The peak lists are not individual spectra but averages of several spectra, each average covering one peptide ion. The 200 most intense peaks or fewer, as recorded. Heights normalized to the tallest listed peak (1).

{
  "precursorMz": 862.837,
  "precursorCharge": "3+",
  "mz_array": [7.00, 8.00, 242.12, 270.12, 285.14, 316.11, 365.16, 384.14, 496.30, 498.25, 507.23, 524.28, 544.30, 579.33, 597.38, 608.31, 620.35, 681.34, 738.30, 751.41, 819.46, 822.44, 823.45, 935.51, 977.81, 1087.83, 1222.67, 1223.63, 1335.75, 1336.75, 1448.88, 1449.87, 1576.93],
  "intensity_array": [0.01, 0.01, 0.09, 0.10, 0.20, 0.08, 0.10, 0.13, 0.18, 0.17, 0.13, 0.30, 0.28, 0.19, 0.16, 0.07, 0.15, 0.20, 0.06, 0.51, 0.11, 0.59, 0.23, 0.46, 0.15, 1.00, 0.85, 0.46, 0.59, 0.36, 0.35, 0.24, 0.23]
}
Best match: LTVVTTPANLQLLSSLLAAHPTAVR
ID confidence: good, 90%
Mods: none; Molecular formula: C116H200N32O34; Calculated monoisotopic mass: 2585.4905 Da; Matched intensity: 74%; Bonds covered: 8 of 24; Order taken from the database: L1-V4, T5-L10, S14-L16, A19-R25
Fragment ions: 1087.83 y21²⁺, 1222.67 y12, 822.44 y8, 1335.75 y13, 751.41 y7, 1223.63 y12 isotope, 935.51 y9, 1336.75 y13 isotope, 1448.88 y14, 1449.87 y14 isotope, 823.45 y8 isotope, 1576.93 y15, 496.30 b5-H2O, 597.38 b6-H2O, 977.81 y19-H2O²⁺, 819.46 y24-H2O³⁺ or y24-NH3³⁺

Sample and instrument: Organism: Zea mays. The technique used to fragment the peptides was HCD. MS2 resolution: low (0.5 m/z tolerance).